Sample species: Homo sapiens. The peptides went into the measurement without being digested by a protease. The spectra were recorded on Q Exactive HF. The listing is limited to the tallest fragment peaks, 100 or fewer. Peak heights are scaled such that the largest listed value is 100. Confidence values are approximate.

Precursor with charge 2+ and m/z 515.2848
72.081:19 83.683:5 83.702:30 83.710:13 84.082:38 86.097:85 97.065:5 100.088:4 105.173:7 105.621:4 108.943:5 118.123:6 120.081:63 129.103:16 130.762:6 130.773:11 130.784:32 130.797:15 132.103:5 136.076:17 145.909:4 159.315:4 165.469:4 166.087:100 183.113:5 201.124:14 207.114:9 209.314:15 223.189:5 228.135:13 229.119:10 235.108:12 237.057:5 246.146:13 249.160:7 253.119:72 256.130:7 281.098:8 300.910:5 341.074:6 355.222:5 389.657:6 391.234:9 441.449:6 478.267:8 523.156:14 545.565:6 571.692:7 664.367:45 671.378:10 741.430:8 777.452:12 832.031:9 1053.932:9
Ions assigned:
166.087	y1
253.119	y2
391.234	b3
478.267	b4
664.367	b6
777.452	b7
235.108	y2-H2O
183.113	internal-LS-H2O
201.124	internal-LS
72.081	V immonium
84.082	K-NH3 immonium
86.097	L/I immonium
120.081	F immonium
136.076	Y immonium
Likeliest peptide: KYVSSVLSF (0.99)
Formula: C49H76N10O14
Theoretical neutral mass: 1028.5542 Da
Backbone bonds with an ion: 5 of 8
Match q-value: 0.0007
From protein: E3 ubiquitin-protein ligase listerin (LTN1, O94822)
Protein positions: 1600-1608
Species: Homo sapiens
Order taken from the database: K1-V3, S5-V6